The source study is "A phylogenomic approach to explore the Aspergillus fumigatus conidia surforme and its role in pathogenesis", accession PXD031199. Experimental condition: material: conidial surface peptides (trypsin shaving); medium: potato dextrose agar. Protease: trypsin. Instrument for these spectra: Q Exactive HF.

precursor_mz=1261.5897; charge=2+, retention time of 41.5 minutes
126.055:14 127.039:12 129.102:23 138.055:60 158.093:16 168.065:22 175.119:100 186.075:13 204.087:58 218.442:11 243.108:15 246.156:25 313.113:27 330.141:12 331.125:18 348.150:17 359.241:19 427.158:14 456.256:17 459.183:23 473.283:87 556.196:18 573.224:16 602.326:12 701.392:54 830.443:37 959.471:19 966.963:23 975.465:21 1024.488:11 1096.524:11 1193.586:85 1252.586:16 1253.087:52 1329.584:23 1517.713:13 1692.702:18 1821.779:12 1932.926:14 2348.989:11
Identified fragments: y1 = 175.119, y2 = 246.156, y3 = 359.241, y4 = 473.283, y5 = 602.326, y6 = 701.392, y7 = 830.443, y8 = 959.471, y9 = 1096.524, y10 = 1193.586, y17++ = 975.465, b3 = 331.125, b4 = 459.183, b5 = 573.224, b12 = 1329.584, b16 = 1821.779, y1-NH3 = 158.093, y4-NH3 = 456.256, y17-NH3 = 1932.926, y17-NH3++ = 966.963, b3-H2O = 313.113, b5-NH3 = 556.196, p-H2O++ = 1252.586, p-NH3++ = 1253.087, int NQ = 243.108, int SNQ = 330.141
Matches:
1. [Acetyl]-SSNQNPGNFANRPHEEVENIAR	near certain
Calculated mass: 2521.1694 Da | Mass error: -1.8 ppm | Cleavages seen: 13 of 21